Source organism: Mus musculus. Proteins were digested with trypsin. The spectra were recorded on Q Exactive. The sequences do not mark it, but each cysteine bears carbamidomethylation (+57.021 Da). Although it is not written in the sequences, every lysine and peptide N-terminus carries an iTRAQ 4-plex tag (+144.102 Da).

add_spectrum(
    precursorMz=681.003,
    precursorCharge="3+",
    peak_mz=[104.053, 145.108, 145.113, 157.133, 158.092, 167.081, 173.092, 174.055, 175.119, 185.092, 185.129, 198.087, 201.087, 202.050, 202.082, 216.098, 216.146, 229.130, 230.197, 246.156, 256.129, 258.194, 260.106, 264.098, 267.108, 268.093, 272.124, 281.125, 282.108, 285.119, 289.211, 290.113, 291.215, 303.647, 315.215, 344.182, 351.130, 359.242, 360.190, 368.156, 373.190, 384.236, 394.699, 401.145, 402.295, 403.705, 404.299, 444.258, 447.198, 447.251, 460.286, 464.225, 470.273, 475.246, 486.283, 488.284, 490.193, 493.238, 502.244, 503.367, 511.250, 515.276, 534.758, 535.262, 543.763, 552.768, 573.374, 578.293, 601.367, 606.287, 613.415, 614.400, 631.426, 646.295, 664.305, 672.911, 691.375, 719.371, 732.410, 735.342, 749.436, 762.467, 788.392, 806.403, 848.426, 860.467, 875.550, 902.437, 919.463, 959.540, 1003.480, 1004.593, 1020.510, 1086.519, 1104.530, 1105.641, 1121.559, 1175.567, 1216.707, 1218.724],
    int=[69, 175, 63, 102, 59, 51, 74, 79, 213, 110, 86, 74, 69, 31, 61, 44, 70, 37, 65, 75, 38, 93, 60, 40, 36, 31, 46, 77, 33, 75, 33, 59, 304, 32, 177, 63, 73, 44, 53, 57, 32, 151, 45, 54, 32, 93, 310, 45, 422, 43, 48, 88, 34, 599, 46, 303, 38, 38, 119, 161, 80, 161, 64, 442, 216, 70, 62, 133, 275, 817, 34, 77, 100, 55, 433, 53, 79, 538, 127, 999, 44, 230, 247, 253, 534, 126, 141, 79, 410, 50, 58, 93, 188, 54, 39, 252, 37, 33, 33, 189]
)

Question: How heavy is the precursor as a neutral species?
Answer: Result 2039.987 Da; calc: (m/z − 1.00728) × 3.

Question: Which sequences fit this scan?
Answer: AVCMLSNTTAIAEAW[+31.9898]AR
Estimated probability: 90%

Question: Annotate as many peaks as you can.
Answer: y1 = 175.119, y2 = 246.156, y3 = 464.225, y4 = 535.262, y5 = 664.305, y6 = 735.342, y7 = 848.426, y8 = 919.463, y9 = 1020.510, y10 = 1121.559, b1 = 216.146, b2 = 315.215, b3 = 475.246, b4 = 606.287, b5 = 719.371, b6 = 806.403, y1-NH3 = 158.092, y2-NH3 = 229.130, y3-NH3 = 447.198, y5-H2O = 646.295, y9-NH3++ = 502.244, y10-NH3++ = 552.768, b6-H2O = 788.392, b7-H2O = 902.437, b8-H2O = 1003.480, b9-H2O = 1104.530, b10-H2O = 1175.567, a3 = 447.251, a4 = 578.293, a5 = 691.375, int AI-CO = 157.133, int TA = 173.092, int AI = 185.129, int NT-H2O = 198.087, int AE = 201.087, int SN = 202.082, int NT = 216.098, int VC = 260.106, int AEA = 272.124, int AW[+31.9898] = 290.113, int AEAW[+31.9898] = 490.193, imm M = 104.053, whole tag = 145.108

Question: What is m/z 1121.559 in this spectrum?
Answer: Peak m/z 1121.559 -> y10: the last 10 residues (TTAIAEAWAR), charge 1+.